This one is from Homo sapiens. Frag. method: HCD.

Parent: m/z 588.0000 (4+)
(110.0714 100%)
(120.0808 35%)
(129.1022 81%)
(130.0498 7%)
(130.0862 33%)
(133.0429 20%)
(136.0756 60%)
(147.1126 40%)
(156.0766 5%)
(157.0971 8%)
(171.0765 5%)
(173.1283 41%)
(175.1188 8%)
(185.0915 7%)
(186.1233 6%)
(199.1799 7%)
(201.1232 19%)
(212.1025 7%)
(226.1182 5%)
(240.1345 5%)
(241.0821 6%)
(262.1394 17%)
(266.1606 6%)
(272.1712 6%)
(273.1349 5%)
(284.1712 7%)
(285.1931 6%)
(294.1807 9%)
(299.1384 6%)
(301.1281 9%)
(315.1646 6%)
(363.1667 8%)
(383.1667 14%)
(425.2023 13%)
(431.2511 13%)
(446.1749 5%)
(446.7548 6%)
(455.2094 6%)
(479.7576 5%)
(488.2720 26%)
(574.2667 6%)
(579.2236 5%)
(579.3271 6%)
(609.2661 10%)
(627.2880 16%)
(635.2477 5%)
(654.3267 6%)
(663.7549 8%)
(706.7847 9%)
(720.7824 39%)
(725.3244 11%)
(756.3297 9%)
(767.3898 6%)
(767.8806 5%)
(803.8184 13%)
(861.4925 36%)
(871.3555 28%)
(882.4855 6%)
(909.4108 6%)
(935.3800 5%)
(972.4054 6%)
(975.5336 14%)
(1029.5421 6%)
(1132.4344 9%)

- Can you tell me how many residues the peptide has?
  19 residues long.

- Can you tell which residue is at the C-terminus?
  Lysine, symbol K.

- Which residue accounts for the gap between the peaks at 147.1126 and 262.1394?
  The spacing comes out at 115.0268. That corresponds to aspartate (D), residue mass 115.0269.

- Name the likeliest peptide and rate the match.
  [Gln->pyro-Glu]-QDRPFEDTC[Carbamidomethyl]HGNPSHYYDK
Est. probability: 90%
Alternative assignments: none found

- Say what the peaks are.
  {"110.0714": "imm(H)", "129.1022": "y1-H2O", "136.0756": "imm(Y)", "147.1126": "y1", "720.7824": "b12++", "120.0808": "imm(F)", "130.0862": "y1-NH3", "871.3555": "b7", "133.0429": "imm(C(cam))", "262.1394": "y2", "627.2880": "b5", "383.1667": "b3", "425.2023": "y3", "803.8184": "b14-H2O++", "725.3244": "y5", "609.2661": "y10++", "756.3297": "b6", "1132.4344": "b9", "301.1281": "HY internal", "157.0971": "PS-CO internal", "663.7549": "b11++", "363.1667": "y5++", "212.1025": "NP internal", "185.0915": "PS internal", "909.4108": "y7", "455.2094": "y7++", "972.4054": "b8", "935.3800": "y15++", "635.2477": "b10++", "273.1349": "HY-CO internal"}

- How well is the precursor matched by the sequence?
  The expected m/z is 587.9961, making the error +6.6 ppm.